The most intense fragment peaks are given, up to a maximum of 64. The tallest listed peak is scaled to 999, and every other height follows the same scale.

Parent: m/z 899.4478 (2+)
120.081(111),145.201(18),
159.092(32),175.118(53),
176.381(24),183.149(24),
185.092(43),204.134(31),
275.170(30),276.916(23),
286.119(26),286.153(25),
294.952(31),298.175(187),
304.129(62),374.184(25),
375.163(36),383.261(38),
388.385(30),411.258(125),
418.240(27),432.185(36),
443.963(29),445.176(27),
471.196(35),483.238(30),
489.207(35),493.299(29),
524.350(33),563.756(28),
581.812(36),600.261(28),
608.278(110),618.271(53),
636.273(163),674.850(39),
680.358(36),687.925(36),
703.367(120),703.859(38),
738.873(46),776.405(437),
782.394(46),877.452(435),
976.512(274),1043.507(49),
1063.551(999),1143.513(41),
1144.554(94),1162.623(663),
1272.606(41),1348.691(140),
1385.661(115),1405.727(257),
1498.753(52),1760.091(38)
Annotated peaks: {"175.118": "y1", "418.240": "y3", "776.405": "y6", "877.452": "y7", "976.512": "y8", "1063.551": "y9", "1162.623": "y10", "581.812": "y10++", "1348.691": "y11", "674.850": "y11++", "1405.727": "y12", "703.367": "y12++", "738.873": "y13++", "782.394": "y14++", "636.273": "b6", "304.129": "b3-H2O", "375.163": "b4-H2O", "432.185": "b5-H2O", "618.271": "b6-H2O", "608.278": "a6", "286.153": "int. WV", "298.175": "int. VTP", "120.081": "imm F", "159.092": "imm W"}
Top hit: FSSAGWVSVTPNFKDR [0.99]
PTMs: none
Precursor mass error: -2.0 ppm
Explained intensity: 77%
Bonds covered: 11 of 15
Order not fixed by the main ion series: F1-S2, P11-F13, K14-D15

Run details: Sample species: Homo sapiens. Digestion enzyme: trypsin. How were the ions fragmented? By HCD.